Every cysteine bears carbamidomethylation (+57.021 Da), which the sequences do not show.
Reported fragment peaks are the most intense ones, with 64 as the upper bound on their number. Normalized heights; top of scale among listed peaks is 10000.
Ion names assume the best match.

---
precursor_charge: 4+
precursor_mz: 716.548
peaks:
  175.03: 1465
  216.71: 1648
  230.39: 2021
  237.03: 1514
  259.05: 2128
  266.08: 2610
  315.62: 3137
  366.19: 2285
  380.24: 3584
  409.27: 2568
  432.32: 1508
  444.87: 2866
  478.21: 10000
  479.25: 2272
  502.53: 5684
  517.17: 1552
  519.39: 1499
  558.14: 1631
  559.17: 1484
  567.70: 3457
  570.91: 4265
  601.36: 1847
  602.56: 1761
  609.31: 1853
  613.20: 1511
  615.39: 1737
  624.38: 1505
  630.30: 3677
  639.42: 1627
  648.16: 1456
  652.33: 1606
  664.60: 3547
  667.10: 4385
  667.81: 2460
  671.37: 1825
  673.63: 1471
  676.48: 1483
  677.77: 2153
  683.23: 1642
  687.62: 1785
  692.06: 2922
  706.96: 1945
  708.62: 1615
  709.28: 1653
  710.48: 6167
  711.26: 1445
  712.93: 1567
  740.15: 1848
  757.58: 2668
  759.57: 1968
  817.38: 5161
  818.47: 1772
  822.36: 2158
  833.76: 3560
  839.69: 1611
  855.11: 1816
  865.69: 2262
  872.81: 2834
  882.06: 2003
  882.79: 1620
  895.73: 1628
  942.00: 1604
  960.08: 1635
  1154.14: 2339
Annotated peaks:
- 175.03: y1
- 266.08: b2
- 517.17: b5
- 259.05: b5^2
- 630.30: b6
- 315.62: b6^2
- 380.24: b7^2
- 444.87: b8^2
- 502.53: b9^2
- 624.38: b11^2
- 478.21: y4-98
- 710.48: y12-98^2
- 817.38: y14-98^2
- 882.06: y15-98^2
- 613.20: b6-17
- 667.10: y11-98^2 or b18-18^3
- 759.57: y12^2 or b7
- 692.06: precursor-98^4
Top candidate: HQGHGIEEDEDVSDGHHHRDPS(+79.97)HR
Match confidence: 0.98
Mods: phosphorylation on S22; Molecular formula: C112H164N43O45P; Monoisotopic mass: 2862.1604 Da; Matched intensity: 40%; Bonds covered: 8 of 23; Observed mass: 2862.163 Da

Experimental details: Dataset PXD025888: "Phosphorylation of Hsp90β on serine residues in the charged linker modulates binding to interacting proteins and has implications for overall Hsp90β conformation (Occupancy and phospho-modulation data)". The sample was prepared from Homo sapiens. Analysis was carried out on Orbitrap Fusion. Low-resolution MS/MS; allow 0.5 m/z on fragment masses.